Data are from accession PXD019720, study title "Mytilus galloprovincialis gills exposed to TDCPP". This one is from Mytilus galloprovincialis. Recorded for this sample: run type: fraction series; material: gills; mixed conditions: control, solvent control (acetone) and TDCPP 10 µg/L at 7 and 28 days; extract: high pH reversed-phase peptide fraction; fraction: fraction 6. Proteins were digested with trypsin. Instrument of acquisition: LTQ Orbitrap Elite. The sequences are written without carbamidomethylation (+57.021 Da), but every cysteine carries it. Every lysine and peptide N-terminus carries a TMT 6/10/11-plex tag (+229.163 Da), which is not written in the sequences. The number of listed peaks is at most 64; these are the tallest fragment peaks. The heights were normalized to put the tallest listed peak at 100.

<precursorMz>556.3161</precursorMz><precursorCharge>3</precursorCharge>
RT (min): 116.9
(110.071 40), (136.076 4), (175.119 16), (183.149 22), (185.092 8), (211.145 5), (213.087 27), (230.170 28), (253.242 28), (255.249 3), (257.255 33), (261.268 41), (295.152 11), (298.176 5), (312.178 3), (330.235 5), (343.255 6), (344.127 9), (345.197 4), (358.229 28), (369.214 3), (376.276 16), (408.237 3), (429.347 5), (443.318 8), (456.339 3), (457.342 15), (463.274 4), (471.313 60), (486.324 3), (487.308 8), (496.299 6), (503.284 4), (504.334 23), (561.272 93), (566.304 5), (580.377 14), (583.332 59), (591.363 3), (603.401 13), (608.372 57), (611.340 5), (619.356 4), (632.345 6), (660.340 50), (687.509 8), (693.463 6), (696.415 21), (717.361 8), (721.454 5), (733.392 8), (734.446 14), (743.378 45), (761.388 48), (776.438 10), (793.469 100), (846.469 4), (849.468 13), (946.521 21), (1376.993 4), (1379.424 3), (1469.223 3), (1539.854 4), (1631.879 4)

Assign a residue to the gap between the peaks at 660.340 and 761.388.
Peak-to-peak difference 101.048; matches threonine (T), residue mass 101.048.

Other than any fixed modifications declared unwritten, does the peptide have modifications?
No.

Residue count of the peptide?
13 amino acid residues.

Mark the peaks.
175.119 [y1] | 312.178 [y2] | 496.299 [y4] | 583.332 [y5] | 696.415 [y6] | 793.469 [y7] | 345.197 [b1] | 561.272 [b3] | 660.340 [b4] | 761.388 [b5] | 295.152 [y2-NH3] | 408.237 [y3-NH3] | 566.304 [y5-NH3] | 776.438 [y7-NH3] | 743.378 [b5-H2O] | 632.345 [a4] | 733.392 [a5] | 183.149 [int(IP-CO)] | 211.145 [int(IP)] | 298.176 [int(PIS)] | 369.214 [int(PISA)] | 619.356 [int(PISALH)] | 110.071 [Imm-H] | 230.170 [whole tag]

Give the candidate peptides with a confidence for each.
DTDVTIPISALHR
Probability: 99%

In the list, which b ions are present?
b1, b3, b4 and b5.